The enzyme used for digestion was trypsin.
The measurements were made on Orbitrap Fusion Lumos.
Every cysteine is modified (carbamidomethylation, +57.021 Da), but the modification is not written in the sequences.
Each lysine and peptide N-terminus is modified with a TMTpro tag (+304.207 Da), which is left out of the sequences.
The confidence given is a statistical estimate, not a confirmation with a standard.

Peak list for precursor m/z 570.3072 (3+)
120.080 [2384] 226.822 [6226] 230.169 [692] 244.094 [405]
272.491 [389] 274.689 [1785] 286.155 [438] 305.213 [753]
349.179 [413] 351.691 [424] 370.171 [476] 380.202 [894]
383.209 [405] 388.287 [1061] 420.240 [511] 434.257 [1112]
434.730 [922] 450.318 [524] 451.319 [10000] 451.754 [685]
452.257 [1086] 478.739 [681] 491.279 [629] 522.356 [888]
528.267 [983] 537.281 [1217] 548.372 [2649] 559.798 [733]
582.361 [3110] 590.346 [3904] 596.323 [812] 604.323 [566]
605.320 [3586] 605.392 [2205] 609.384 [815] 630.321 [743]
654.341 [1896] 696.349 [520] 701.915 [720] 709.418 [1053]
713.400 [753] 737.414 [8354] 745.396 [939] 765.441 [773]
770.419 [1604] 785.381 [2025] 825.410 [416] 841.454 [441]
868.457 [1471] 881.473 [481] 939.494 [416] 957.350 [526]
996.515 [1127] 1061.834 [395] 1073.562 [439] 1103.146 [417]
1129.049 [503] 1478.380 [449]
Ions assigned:
y1+ +K	451.319
y2+ +M	582.361
y3+ +M	713.400
y4+ +G	770.419
y5+ +A	841.454
b1+ +E	434.257
b3+ +VG	590.346
b4+ +F	737.414
b5+ +M	868.457
b6+ +A	939.494
b7+ +G	996.515
a4+	709.418
imm(F)	120.080
whole tag	305.213
Best candidate: EVGFMAGMMK
Assignment confidence: very high
Molecular formula: C63[13C]14H127N13[15N]4O19S3 | Monoisotopic mass: 1707.9007 Da | Mass error: -0.6 ppm | Bonds covered: 8 of 9 | Order not fixed by the main ion series: V2-G3